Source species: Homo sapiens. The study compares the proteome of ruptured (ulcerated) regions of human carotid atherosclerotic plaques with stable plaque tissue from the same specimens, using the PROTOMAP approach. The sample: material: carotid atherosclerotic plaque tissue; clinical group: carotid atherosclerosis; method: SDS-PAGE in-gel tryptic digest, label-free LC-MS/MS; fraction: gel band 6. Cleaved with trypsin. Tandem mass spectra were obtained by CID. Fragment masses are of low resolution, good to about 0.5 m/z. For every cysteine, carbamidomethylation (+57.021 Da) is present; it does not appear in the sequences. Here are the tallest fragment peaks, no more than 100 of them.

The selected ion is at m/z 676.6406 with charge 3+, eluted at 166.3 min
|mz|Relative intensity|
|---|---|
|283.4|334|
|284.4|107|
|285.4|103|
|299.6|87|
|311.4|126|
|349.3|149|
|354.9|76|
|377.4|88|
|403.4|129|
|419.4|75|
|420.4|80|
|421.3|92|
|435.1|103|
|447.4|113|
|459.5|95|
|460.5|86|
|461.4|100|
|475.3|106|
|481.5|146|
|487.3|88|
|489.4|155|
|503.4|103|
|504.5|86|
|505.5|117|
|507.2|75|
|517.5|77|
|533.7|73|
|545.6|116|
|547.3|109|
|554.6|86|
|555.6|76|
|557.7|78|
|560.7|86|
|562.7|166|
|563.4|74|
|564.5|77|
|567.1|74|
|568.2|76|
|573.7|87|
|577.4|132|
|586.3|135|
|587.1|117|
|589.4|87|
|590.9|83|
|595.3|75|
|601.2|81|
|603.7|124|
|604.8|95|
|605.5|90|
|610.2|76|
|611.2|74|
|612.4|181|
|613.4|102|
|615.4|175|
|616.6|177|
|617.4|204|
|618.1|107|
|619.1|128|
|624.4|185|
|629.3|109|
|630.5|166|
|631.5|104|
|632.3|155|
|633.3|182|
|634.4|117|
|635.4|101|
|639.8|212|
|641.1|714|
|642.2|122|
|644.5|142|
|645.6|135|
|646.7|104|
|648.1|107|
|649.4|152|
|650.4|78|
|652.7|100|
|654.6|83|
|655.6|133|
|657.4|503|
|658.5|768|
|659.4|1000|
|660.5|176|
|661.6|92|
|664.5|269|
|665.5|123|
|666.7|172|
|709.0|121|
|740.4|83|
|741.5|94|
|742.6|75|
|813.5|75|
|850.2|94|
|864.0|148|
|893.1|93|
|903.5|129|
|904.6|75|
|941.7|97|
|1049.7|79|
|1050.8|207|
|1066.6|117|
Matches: not identified